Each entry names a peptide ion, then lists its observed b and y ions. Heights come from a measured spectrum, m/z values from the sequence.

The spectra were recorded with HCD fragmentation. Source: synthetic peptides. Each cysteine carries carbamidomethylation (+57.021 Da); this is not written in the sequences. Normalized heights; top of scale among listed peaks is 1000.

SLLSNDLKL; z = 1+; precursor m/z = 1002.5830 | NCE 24
(260.197 m/z, 150) y2
(314.207 m/z, 110) b3
(373.281 m/z, 240) y3
(488.308 m/z, 160) y4
(515.282 m/z, 90) b5
(602.351 m/z, 200) y5
(630.309 m/z, 960) b6
(689.383 m/z, 520) y6
(743.393 m/z, 1000) b7
(802.467 m/z, 310) y7
(871.488 m/z, 910) b8

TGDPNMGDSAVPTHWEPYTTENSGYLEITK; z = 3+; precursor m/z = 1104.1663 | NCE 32
(147.113 m/z, 192) y1
(159.076 m/z, 205) b2
(248.160 m/z, 474) y2
(274.103 m/z, 590) b3
(361.245 m/z, 423) y3
(485.199 m/z, 410) b5
(490.287 m/z, 308) y4
(603.371 m/z, 269) y5
(616.240 m/z, 539) b6
(673.261 m/z, 179) b7
(808.396 m/z, 167) y14++
(823.456 m/z, 154) y7
(910.488 m/z, 192) y8
(946.357 m/z, 154) b10
(1024.531 m/z, 269) y9
(1034.487 m/z, 346) y17++
(1045.426 m/z, 167) b11
(1133.537 m/z, 1000) y19++
(1153.573 m/z, 321) y10
(1254.621 m/z, 397) y11
(1262.106 m/z, 167) y22++
(1319.619 m/z, 154) y23++
(1348.130 m/z, 461) y24++
(1354.564 m/z, 103) b25++
(1355.669 m/z, 385) y12
(1413.650 m/z, 179) y25++
(1615.785 m/z, 987) y14
(1744.828 m/z, 231) y15
(1930.907 m/z, 179) y16

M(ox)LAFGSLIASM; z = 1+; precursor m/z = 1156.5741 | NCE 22
(261.127 m/z, 30) b2
(332.164 m/z, 40) b3
(479.232 m/z, 80) b4
(534.296 m/z, 20) y5
(536.254 m/z, 50) b5
(621.328 m/z, 20) y6
(623.286 m/z, 130) b6
(678.349 m/z, 90) y7
(736.370 m/z, 530) b7
(825.417 m/z, 220) y8
(849.454 m/z, 1000) b8
(896.455 m/z, 140) y9
(920.491 m/z, 760) b9
(1007.523 m/z, 340) b10

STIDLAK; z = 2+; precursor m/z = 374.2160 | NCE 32
(147.113 m/z, 740) y1
(189.087 m/z, 410) b2
(218.150 m/z, 1000) y2
(280.176 m/z, 20) y5++
(331.234 m/z, 680) y3
(417.198 m/z, 20) b4
(446.261 m/z, 890) y4
(559.345 m/z, 650) y5
(660.393 m/z, 100) y6